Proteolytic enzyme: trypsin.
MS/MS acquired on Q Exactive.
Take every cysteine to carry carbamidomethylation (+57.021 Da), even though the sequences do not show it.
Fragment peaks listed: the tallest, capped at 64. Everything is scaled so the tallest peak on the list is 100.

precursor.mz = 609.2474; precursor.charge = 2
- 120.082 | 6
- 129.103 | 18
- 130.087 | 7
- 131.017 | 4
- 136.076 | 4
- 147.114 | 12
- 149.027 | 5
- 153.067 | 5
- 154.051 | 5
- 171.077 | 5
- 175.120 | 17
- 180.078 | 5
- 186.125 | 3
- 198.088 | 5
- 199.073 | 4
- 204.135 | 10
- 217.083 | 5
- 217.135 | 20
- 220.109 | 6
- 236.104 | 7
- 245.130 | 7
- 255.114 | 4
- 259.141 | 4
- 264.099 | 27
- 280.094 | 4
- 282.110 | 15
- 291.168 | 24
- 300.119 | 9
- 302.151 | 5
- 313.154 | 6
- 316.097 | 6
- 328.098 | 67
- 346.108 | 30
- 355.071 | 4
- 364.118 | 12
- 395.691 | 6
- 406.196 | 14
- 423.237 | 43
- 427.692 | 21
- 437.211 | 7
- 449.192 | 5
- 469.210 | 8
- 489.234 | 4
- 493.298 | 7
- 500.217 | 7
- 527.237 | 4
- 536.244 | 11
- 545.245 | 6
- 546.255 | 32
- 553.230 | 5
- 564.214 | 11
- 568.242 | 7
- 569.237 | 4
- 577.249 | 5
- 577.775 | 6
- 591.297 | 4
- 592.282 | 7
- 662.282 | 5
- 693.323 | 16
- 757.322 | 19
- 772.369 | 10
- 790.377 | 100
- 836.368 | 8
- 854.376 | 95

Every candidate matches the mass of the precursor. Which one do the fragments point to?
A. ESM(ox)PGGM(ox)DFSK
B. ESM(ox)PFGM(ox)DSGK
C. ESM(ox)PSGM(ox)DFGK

Which one? B, ESM(ox)PFGM(ox)DSGK. Matched b and y ions per candidate: 6 for A, 10 for B and 7 for C.

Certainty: high
Peak identities:
| m/z | ion |
|---|---|
| 120.082 | immonium F |
| 129.103 | y1-H2O |
| 130.087 | y1-NH3 |
| 147.114 | y1 |
| 186.125 | y2-H2O |
| 199.073 | b2-H2O |
| 204.135 | y2 |
| 217.083 | b2 |
| 291.168 | y3 |
| 300.119 | b3-CH4SO |
| 302.151 | internal PFG |
| 346.108 | b3-H2O |
| 364.118 | b3 |
| 395.691 | y8-CH4SO^2+ |
| 406.196 | y4 |
| 427.692 | y8^2+ |
| 489.234 | y5-CH4SO |
| 546.255 | y6-CH4SO |
| 553.230 | y5 |
| 564.214 | internal PFGM(ox)D |
| 577.249 | p-CH4SO^2+ |
| 693.323 | y7-CH4SO |
| 757.322 | y7 |
| 790.377 | y8-CH4SO |
| 836.368 | y8-H2O |
| 854.376 | y8 |